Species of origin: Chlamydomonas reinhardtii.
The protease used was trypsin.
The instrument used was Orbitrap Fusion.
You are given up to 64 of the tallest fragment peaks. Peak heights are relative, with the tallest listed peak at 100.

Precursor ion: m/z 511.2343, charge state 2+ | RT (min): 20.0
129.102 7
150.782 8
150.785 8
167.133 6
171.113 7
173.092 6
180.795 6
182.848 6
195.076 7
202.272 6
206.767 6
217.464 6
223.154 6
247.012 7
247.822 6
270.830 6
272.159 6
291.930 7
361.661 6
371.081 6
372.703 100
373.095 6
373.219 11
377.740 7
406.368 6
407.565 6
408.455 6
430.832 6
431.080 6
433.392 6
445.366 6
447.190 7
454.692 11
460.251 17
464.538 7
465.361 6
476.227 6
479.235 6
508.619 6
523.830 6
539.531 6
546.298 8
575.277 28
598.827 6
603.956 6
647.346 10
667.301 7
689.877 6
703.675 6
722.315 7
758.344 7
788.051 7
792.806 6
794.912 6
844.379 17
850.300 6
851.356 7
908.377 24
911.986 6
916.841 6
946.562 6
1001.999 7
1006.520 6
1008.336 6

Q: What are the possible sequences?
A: LGEM[Oxidation]DSPTR (very strong, 99%)

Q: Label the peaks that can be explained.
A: [(171.113, "b(2)"), (272.159, "a(3)"), (361.661, "y(6)++"), (373.219, "y(3)"), (447.190, "b(4)"), (454.692, "y(8)++"), (460.251, "y(4)"), (479.235, "p-CH4SO++"), (575.277, "y(5)"), (722.315, "y(6)"), (844.379, "y(8)-CH4SO"), (851.356, "y(7)"), (908.377, "y(8)")]

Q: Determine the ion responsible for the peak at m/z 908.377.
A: The annotation at m/z 908.377 is y(8), which stands for the last 8 residues (GEMDSPTR), charge 1+.

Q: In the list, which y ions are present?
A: y3, y4, y5, y6, y7 and y8.